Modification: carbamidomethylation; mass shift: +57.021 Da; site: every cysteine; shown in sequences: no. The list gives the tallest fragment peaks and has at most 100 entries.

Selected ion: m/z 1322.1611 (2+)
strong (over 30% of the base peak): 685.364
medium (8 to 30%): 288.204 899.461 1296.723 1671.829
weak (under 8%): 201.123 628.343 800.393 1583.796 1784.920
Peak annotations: 288.204 (y2 +IR), 628.343 (y6), 685.364 (y7 +G), 800.393 (y8 +D), 899.461 (y9 +V), 1296.723 (y13), 1583.796 (y16 +GDD), 201.123 (b2 +SL)
Proposed sequence: SLSATDVADLSGDDAVKVVDGPGGEIR (90%)
Molecular formula: C110H183N31O44
Share of listed intensity explained: 90%
Backbone bonds with an ion: 8 of 26
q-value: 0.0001

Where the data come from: The sample comes from Microbacterium sp. LEw-1055. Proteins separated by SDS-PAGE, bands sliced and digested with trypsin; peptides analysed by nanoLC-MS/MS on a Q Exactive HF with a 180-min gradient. Sample conditions: strain: Viu22. Digested with trypsin. The instrument used was Q Exactive HF.